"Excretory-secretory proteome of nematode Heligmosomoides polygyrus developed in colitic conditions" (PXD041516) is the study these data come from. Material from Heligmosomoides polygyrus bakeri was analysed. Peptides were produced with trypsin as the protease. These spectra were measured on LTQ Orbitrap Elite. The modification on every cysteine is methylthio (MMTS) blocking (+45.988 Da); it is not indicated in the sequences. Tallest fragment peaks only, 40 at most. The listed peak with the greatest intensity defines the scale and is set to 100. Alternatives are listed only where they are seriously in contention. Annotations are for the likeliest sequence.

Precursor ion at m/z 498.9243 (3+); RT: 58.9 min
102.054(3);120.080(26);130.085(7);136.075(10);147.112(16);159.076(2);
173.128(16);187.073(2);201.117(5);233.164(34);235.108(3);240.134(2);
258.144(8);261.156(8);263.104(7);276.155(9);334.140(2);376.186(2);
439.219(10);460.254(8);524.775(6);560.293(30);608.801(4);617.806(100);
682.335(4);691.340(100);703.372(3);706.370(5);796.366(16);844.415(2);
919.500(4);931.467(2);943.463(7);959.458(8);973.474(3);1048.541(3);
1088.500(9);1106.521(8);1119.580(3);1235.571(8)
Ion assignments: 147.112: y1, 276.155: y2, 439.219: y3, 706.370: y6, 919.500: y8, 460.254: y8^2+, 1048.541: y9, 524.775: y9^2+, 1119.580: y10, 560.293: y10^2+, 617.806: y11^2+, 691.340: y12^2+, 261.156: b2, 376.186: b3, 130.085: y1-NH3, 258.144: y2-H2O, 608.801: y11-H2O^2+, 682.335: y12-H2O^2+, 233.164: a2, 159.076: internal DA-CO, 187.073: internal DA, 235.108: internal FD-CO, 263.104: internal FD, 334.140: internal FDA, 102.054: imm E, 120.080: imm F, 136.075: imm Y
Suggested sequence: IFDAEGRPAVYEK
Confidence: 99%
Mods: none
Explained intensity: 82%
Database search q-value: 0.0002
Protein match: F-BAR domain-containing protein (HPBE_LOCUS9834, A0A3P7ZEG5)
Species: Heligmosomoides polygyrus